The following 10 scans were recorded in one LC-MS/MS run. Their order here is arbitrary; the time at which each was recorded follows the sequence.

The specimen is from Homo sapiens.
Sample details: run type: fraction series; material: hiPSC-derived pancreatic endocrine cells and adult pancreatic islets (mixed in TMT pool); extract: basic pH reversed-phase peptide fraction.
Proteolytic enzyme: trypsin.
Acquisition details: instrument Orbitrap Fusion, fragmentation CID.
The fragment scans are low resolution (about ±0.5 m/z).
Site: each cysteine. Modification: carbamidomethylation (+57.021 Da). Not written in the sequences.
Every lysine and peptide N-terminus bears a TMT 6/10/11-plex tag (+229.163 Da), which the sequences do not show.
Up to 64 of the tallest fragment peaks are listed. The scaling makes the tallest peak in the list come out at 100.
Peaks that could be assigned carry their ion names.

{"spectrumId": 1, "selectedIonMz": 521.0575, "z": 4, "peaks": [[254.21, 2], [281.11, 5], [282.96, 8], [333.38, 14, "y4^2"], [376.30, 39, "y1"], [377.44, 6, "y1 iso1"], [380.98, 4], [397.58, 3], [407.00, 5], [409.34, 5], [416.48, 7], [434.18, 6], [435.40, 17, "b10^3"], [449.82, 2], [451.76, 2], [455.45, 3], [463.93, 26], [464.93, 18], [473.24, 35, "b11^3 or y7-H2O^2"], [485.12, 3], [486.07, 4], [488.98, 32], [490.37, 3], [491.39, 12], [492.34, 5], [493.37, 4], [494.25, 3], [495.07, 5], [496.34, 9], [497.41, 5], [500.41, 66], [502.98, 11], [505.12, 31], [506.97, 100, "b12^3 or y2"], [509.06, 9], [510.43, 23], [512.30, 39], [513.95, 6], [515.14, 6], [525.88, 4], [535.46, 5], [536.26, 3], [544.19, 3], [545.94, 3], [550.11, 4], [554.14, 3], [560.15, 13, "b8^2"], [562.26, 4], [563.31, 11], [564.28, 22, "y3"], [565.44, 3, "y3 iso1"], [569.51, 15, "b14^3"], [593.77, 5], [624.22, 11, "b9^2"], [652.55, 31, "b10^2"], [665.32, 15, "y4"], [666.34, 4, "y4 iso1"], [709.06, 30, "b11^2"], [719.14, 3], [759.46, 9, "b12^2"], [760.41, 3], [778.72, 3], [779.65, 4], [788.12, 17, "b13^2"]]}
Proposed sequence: VAHRPVTQQGLTGMK (0.98)
Retention time: 51.0 min

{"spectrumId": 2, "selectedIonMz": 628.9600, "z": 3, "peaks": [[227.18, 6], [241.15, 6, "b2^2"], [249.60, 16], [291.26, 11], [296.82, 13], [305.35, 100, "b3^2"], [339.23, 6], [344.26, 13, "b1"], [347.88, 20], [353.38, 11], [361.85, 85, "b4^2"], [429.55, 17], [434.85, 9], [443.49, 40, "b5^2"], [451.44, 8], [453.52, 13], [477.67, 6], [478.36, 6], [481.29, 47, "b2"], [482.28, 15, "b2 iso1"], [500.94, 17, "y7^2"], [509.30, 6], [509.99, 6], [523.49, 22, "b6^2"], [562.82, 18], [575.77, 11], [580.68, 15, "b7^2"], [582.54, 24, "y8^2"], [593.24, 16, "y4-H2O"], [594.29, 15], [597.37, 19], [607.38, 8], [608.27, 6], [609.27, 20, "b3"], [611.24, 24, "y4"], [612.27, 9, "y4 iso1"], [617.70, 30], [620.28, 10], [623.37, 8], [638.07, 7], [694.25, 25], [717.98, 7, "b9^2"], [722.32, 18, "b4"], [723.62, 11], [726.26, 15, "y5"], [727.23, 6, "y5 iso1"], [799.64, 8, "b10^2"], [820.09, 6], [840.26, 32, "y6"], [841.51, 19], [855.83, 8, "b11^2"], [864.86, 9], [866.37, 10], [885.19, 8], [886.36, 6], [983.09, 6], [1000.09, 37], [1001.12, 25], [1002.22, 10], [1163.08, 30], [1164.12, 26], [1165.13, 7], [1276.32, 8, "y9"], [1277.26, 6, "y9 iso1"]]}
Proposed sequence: NHQLYCNDCYLR (0.99)
Retention time: 41.5 min

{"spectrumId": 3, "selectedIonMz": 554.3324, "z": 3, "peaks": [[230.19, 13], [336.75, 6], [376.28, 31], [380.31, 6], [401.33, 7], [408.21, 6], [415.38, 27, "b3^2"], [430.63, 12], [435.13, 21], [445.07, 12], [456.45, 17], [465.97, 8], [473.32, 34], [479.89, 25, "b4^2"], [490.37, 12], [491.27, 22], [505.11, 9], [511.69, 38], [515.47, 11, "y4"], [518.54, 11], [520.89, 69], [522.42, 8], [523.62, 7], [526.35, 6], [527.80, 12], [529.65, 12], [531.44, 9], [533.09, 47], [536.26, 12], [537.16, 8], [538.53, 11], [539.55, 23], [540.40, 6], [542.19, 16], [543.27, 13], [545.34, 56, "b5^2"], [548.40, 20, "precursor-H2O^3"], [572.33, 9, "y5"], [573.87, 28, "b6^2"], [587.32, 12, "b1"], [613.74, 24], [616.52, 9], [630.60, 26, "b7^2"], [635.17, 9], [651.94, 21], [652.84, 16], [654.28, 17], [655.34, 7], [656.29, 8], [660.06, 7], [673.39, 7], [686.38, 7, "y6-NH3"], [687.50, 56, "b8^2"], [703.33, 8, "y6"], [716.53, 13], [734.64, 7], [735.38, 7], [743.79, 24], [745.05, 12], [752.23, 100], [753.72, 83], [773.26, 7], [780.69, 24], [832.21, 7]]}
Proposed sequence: KLEEMGLNLR (0.99)
Retention time: 98.8 min

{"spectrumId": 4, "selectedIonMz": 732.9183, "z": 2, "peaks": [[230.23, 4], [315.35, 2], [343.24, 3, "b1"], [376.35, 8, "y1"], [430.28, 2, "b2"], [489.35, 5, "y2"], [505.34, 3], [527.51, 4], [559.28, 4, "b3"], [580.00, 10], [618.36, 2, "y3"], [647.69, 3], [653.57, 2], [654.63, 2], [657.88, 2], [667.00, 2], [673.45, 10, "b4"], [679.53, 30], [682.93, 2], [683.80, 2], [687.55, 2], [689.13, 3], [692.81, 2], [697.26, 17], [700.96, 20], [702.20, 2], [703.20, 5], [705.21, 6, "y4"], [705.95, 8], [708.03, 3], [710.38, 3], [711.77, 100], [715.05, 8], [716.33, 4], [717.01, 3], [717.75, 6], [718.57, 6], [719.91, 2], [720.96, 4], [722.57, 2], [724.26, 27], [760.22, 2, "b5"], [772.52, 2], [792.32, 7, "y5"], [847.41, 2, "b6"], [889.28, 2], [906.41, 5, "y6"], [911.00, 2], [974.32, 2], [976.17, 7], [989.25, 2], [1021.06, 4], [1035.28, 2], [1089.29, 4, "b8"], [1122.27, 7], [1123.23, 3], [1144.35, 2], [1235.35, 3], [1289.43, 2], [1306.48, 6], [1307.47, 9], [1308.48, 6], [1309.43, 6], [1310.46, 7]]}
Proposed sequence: LSENSSEIK (0.99)
Retention time: 52.8 min

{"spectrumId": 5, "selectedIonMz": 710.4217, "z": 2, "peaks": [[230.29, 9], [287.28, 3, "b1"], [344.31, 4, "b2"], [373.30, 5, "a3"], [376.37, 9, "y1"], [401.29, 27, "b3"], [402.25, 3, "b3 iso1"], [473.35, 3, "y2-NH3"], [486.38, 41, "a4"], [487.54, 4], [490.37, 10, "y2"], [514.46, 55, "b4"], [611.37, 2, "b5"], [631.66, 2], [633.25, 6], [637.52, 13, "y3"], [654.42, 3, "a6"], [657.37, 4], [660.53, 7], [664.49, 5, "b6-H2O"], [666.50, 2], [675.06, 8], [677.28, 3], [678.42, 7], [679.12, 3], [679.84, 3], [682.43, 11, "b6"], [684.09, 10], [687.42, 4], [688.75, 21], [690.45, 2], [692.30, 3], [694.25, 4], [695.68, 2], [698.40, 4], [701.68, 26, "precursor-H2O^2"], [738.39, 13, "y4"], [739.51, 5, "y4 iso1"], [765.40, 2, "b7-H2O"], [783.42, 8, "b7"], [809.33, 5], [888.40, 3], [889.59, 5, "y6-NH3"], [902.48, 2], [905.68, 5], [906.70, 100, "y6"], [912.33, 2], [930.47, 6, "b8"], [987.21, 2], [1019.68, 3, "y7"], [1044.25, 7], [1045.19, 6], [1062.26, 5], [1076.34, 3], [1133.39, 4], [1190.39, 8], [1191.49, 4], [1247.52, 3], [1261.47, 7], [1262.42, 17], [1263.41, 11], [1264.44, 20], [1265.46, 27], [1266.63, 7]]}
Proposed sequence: GGGLPATFNK (0.99)
Retention time: 76.0 min

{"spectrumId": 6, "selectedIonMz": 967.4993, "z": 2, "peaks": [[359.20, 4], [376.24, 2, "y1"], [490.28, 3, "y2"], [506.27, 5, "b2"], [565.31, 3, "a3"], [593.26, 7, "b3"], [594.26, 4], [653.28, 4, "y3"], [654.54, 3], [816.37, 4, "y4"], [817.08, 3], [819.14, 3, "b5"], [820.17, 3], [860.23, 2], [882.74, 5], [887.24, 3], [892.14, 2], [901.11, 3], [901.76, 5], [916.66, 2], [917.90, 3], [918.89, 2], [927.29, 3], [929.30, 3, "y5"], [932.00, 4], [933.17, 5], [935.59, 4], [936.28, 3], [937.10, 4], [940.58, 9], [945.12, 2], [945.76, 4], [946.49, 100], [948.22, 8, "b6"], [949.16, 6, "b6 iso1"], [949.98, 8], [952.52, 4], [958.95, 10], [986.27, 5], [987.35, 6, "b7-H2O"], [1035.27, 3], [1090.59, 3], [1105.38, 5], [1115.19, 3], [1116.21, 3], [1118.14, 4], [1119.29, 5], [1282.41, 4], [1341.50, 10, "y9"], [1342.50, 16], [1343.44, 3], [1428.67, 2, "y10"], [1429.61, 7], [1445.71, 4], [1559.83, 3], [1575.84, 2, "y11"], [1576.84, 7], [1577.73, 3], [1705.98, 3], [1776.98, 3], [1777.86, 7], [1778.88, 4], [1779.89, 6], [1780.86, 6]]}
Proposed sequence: EFSPEEGLYYNK (0.99)
Retention time: 106.5 min

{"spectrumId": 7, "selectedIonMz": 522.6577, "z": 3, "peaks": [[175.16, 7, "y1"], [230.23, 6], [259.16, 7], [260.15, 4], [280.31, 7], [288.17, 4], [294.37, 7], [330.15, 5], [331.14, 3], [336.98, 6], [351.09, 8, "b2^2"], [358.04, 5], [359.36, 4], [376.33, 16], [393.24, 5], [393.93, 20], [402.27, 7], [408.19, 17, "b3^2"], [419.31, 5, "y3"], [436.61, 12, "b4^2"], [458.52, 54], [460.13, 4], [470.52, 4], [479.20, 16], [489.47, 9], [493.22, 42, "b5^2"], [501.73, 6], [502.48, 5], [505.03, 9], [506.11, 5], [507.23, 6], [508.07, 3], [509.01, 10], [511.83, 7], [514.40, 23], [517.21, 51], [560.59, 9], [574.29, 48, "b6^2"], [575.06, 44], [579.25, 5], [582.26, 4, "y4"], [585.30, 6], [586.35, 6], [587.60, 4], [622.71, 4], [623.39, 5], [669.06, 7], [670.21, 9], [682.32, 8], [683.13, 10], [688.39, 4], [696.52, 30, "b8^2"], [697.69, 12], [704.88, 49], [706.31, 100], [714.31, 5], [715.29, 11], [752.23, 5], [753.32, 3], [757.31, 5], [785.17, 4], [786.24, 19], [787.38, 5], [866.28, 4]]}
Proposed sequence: KLNGLYPFR (0.99)
Retention time: 102.6 min

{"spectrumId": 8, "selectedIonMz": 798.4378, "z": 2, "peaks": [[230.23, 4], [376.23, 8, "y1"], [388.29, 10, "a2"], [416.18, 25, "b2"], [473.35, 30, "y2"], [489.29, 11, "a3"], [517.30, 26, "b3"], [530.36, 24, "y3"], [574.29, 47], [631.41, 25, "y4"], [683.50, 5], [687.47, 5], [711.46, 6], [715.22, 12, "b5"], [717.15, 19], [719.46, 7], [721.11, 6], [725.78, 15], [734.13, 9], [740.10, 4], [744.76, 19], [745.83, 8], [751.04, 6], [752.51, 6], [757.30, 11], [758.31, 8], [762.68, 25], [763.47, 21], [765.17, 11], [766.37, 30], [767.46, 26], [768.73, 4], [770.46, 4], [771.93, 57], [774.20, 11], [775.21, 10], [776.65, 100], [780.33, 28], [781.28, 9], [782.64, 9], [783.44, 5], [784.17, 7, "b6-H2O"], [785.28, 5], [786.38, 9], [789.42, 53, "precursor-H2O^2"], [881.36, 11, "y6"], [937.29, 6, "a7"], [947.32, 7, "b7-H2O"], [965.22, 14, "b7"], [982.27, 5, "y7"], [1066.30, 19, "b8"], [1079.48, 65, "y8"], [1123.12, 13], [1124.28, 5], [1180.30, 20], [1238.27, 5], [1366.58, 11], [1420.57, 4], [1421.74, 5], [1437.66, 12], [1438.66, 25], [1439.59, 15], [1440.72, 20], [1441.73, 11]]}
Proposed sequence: GETPTSYTGPK (0.99)
Retention time: 45.5 min

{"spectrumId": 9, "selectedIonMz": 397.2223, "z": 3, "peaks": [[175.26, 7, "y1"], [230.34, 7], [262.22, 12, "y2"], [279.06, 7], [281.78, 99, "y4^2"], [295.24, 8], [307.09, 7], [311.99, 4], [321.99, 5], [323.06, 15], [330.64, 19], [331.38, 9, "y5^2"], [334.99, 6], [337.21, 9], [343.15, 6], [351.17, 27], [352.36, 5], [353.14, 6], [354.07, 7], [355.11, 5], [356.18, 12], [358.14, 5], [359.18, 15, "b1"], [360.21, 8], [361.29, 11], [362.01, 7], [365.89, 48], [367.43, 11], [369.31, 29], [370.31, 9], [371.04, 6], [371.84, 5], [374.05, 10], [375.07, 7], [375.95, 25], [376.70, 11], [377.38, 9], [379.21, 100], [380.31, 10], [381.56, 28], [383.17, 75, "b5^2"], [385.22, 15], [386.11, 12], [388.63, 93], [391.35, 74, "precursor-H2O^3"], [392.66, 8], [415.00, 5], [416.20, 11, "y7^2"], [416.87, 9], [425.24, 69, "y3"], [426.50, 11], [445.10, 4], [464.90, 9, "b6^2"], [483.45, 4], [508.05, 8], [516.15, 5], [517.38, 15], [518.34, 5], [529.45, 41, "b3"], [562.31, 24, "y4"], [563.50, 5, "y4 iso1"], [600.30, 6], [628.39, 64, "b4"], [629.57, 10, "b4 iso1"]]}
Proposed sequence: ELGVHYSR (0.98)
Retention time: 31.9 min

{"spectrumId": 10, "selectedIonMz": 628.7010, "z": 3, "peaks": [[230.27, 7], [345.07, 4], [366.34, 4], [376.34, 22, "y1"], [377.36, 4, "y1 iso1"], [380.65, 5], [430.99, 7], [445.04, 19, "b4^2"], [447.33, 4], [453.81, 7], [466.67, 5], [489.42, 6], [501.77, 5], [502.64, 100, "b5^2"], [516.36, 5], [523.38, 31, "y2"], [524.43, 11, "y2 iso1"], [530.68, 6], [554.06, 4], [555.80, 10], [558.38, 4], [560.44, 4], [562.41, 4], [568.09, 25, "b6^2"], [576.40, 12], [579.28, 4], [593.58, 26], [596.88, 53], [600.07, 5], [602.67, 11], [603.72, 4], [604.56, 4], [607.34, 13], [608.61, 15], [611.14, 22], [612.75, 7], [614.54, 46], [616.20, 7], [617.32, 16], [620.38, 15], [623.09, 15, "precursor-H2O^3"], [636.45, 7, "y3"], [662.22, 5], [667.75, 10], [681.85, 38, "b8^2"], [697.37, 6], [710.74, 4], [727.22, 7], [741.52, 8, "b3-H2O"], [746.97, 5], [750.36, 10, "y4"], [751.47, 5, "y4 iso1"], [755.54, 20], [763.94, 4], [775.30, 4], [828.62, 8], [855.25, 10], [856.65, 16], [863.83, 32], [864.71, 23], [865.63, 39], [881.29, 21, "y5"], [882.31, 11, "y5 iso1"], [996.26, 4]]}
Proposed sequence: KTAEDMNLFK (0.99)
Retention time: 96.4 min